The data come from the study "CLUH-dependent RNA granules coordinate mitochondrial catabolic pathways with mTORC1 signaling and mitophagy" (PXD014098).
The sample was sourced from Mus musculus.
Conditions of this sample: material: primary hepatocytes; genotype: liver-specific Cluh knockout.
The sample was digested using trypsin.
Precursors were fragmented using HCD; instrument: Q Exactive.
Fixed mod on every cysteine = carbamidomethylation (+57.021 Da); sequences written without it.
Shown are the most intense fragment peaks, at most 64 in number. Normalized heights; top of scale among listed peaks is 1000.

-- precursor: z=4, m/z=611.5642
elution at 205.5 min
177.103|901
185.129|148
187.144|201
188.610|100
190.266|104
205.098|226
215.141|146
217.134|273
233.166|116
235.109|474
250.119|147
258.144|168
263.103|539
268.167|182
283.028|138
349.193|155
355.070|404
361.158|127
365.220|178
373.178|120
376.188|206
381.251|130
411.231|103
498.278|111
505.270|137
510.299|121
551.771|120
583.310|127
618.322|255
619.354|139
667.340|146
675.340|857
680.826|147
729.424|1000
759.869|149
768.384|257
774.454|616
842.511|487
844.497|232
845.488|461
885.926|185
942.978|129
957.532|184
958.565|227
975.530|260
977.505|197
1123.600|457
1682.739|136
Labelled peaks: y(6) = 729.424 | y(6)^2+ = 365.220 | y(7) +L = 842.511 | y(8) +D = 957.532 | y(10)^2+ +YD = 618.322 | y(11)^2+ +N = 675.340 | y(12)^2+ +W = 768.384 | y(16)^2+ = 977.505 | b(2) +GF = 205.098 | y(2)-H2O = 258.144 | y(12)-NH3^2+ = 759.869 | a(2) = 177.103
ID: GFATLALAYWNYDDLPSRLEK
Est. probability: 0.90
PTMs: none
Formula: C114H167N27O33
Calculated mass: 2442.2220 Da
Mass error: +2.3 ppm
Intensity explained: 39%
Protein: Bile acid-CoA:amino acid N-acyltransferase (Baat, Q91X34)
Protein positions: 185-205
Organism: Mus musculus
Neutral mass: 2442.228 Da
Stretches of unproven order: G1-F2, A3-L5, A6-Y9, Y12-D13, P16-K21